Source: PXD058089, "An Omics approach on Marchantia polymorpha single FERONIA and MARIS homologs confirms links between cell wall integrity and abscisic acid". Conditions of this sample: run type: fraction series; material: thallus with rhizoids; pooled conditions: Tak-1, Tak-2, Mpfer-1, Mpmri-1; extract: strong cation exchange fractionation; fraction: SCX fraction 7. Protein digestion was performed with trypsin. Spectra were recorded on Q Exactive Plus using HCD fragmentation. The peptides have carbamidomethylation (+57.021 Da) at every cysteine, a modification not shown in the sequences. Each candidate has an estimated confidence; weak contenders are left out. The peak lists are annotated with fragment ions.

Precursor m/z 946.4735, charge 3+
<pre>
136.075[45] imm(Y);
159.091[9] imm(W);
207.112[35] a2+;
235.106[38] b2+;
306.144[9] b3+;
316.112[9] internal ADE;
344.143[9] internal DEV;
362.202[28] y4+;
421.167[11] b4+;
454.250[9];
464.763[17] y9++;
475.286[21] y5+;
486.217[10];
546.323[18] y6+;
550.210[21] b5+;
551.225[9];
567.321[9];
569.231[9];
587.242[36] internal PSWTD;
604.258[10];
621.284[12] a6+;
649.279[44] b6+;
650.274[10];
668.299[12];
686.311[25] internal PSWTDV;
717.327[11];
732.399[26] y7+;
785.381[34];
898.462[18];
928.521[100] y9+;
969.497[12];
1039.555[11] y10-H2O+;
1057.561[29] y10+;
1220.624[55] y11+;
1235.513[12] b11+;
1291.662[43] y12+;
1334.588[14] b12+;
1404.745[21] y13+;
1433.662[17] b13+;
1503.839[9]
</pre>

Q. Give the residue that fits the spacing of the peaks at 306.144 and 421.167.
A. For a gap of 115.023, the match is aspartate (D), with residue mass 115.027.

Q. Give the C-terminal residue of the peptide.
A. K (lysine).

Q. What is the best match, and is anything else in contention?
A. AYADEVPSWTDVVIAYEPVWAIGTGK
Certainty: 0.99

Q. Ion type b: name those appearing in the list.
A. b2, b3, b4, b5, b6, b11, b12 and b13.

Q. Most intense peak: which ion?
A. You are looking at y9+ at m/z 928.521, which corresponds to the last 9 residues (PVWAIGTGK), charge 1+.

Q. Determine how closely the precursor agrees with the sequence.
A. That is an error of +1.0 ppm, since the calculated m/z is 946.4726.